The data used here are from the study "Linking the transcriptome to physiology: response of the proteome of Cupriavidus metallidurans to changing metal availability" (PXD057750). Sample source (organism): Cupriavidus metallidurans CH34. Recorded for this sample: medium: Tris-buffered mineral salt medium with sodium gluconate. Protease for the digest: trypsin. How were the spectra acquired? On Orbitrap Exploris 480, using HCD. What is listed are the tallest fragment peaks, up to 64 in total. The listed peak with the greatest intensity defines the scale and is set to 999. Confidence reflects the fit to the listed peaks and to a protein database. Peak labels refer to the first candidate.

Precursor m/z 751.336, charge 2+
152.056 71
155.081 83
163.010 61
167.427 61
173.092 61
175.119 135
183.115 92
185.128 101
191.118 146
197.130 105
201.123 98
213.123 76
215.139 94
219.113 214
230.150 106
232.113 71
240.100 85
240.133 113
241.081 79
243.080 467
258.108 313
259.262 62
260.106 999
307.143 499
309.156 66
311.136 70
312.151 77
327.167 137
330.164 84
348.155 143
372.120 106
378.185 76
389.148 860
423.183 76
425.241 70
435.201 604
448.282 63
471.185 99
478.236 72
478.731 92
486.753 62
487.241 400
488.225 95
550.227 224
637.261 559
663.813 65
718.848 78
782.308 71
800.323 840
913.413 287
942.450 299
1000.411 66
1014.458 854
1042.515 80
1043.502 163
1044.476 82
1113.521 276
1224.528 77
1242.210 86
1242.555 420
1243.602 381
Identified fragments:
ion	m/z
TI-H2O internal	197.130
VT internal	201.123
TI internal	215.139
a2	232.113
QE-H2O internal	240.100
b2-NH3	243.080
QE internal	258.108
b2	260.106
y2	307.143
EVT internal	330.164
b3-NH3	372.120
y3	378.185
b3	389.148
y4	435.201
b4-NH3	471.185
b4	488.225
y5	550.227
y6	637.261
y7-H2O	782.308
y7	800.323
y8	913.413
y9	1014.458
y10	1113.521
y11	1242.555
Leading candidate: MQEVTIYSDGAC(cam)K
Reliability: 0.99
Molecular formula: C62H100N16O23S2; Explained intensity: 66%; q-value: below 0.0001; From protein: Ribonuclease H (rnhA, Q1LL89); Protein positions: 1-13; Species: Cupriavidus metallidurans; Order taken from the database: M1-Q2, C12-K13